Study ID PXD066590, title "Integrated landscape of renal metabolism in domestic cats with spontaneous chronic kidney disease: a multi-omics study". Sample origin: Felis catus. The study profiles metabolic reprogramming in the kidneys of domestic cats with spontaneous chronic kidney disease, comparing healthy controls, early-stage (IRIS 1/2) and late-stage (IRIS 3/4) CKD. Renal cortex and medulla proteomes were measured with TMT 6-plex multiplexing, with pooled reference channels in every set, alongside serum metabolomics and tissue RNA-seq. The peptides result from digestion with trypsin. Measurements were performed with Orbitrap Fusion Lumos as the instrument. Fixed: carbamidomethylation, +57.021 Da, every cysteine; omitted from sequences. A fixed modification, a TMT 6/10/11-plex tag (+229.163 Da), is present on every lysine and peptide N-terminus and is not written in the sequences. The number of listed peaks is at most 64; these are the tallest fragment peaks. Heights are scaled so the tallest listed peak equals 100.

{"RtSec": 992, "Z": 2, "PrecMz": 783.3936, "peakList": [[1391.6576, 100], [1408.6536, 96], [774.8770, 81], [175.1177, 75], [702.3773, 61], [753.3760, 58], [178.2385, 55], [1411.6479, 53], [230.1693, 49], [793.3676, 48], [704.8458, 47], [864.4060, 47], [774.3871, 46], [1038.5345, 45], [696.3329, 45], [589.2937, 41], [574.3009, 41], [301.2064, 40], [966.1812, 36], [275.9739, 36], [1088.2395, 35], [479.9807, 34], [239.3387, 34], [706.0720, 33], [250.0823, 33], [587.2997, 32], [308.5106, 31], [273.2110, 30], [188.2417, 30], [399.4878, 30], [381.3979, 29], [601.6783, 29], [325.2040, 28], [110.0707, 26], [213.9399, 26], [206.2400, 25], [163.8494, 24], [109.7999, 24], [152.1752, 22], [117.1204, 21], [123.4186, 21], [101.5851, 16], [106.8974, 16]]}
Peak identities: 175.1177 [y_1], 793.3676 [y_6], 864.4060 [y_7], 301.2064 [b_1], 589.2937 [b_3], 702.3773 [b_4], 1038.5345 [b_7], 1391.6576 [b_10], 696.3329 [b_10++], 273.2110 [a_1], 774.3871 [precursor-H2O++], 774.8770 [precursor-NH3++], 110.0707 [H immonium], 230.1693 [tag ion]
Suggested sequence: ACQIAHQHTDR
Assignment confidence: confident
Monoisotopic mass: 1564.7731 Da
Explained intensity: 42%
Bond coverage: 6 of 10
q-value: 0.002
Organism: Felis catus
Precursor neutral mass: 1564.773 Da